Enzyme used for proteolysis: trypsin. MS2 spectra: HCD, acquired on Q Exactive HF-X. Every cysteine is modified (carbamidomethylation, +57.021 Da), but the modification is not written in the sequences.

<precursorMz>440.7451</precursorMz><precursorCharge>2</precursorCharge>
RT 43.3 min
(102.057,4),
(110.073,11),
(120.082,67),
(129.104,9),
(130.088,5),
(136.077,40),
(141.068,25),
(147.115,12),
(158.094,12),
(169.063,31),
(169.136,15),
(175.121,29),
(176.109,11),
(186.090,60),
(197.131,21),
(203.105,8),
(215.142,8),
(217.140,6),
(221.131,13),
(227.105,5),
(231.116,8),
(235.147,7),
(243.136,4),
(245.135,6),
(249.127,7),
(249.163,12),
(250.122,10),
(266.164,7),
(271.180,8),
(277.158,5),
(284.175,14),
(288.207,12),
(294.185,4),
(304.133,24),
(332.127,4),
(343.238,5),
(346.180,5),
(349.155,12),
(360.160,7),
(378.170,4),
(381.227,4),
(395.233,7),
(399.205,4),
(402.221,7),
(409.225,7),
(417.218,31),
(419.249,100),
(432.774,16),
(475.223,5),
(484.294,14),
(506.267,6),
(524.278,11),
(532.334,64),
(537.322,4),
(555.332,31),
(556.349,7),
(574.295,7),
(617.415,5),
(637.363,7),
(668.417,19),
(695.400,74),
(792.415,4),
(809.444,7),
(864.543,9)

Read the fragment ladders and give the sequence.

The precursor is at m/z 440.7451, its charge is 2+, and its neutral mass is 879.476 Da.

y series read C-terminus first; origin at water plus a proton (19.018):
y1 175.121: +156.103 = R
y2 288.207: +113.086 = L/I
y3 419.249: +131.042 = M
y4 532.334: +113.085 = L/I
y5 695.400: +163.066 = Y
y6 809.444: +114.044 = N
How far from the last y ion to MH+? 71.04 = A

b ladder as read from the N-terminus, with a proton (1.007) as the base:
b2 186.090: +185.083 = a gap consistent with A + N, or G + Q
b3 349.155: +163.065 = Y

Matched peptide: ANYIMLR. Calculated mass: 879.464 Da. These steps cannot tell L from I.

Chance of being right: 99%
What each peak is: immonium Y (136.077) | a2 (158.094) | b2-NH3 (169.063) | y1 (175.121) | b2 (186.090) | internal IM-CO (217.140) | internal IM (245.135) | internal YI-CO (249.163) | y2-NH3 (271.180) | internal YI (277.158) | y2 (288.207) | b3-NH3 (332.127) | b3 (349.155) | y3-NH3 (402.221) | y3 (419.249) | y4 (532.334) | y5 (695.400) | y6-NH3 (792.415) | y6 (809.444)